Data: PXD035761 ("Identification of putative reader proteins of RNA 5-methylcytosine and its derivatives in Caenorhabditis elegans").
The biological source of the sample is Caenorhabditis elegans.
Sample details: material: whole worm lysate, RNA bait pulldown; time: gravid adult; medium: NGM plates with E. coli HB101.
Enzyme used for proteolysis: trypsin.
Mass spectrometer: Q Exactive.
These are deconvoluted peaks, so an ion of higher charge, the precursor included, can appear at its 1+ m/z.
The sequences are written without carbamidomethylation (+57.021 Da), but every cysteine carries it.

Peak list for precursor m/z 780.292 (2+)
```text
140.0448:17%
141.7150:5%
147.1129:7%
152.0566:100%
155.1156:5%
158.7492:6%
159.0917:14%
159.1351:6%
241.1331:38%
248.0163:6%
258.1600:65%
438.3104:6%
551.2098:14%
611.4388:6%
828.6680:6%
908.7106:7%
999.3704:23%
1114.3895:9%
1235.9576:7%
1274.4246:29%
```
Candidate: WVCDGEFDCEDK
Assignment confidence: high
Close rivals: none found
Mods: only the fixed ones
Monoisotopic mass: 1558.5704 Da
Explained intensity: 43%
Bond coverage: 5 of 11
Protein match: EGF-like domain-containing protein (gldi-2, Q7JP80)
Position in protein: 100-111
Taxon: Caenorhabditis elegans
Precursor neutral mass: 1558.569 Da
Residues the ladder does not order: W1-V2, G5-D8, C9-D11
Peak labels:
```text
140.0448:17% (?)
141.7150:5% (?)
147.1129:7% (y1)
152.0566:100% (?)
155.1156:5% (?)
158.7492:6% (?)
159.0917:14% (immonium W)
159.1351:6% (?)
241.1331:38% (?)
248.0163:6% (?)
258.1600:65% (a2)
438.3104:6% (?)
551.2098:14% (y4)
611.4388:6% (?)
828.6680:6% (?)
908.7106:7% (?)
999.3704:23% (y8)
1114.3895:9% (y9)
1235.9576:7% (?)
1274.4246:29% (y10)
```